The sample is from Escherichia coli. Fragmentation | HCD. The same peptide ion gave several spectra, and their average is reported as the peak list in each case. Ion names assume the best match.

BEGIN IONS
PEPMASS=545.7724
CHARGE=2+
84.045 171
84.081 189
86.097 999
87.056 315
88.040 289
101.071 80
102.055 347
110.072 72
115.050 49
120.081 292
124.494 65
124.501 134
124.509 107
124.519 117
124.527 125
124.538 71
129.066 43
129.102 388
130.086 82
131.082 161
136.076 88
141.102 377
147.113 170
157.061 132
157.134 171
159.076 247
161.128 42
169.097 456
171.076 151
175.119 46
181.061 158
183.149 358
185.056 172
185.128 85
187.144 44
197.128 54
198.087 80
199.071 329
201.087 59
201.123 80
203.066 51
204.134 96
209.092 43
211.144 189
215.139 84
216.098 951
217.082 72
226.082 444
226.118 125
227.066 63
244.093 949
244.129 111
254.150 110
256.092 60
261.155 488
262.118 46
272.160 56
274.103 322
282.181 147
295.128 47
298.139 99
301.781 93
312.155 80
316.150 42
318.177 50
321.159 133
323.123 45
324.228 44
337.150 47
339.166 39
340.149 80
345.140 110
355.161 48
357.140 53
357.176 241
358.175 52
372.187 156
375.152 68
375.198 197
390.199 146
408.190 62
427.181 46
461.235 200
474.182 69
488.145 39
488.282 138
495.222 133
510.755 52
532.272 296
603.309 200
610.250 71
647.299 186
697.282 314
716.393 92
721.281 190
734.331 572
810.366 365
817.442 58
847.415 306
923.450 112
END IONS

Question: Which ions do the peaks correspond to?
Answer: y1+ (147.113) | y2+ (204.134) | y3+ (318.177) | y4+ (375.198) | y5+ (488.282) | y6+ (603.309) | y7+ (716.393) | y8+ (817.442) | b2+ (159.076) | b3+ (274.103) | b4+ (375.152) | y1-H2O+ (129.102) | y1-NH3+ (130.086) | y4-NH3+ (358.175) | b3-H2O+ (256.092) | b4-H2O+ (357.140) | a2+ (131.082) | K-NH3 immonium (84.081) | L/I immonium (86.097) | N immonium (87.056) | D immonium (88.040)

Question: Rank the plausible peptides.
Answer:
1. TGDTLDIGNGK 0.99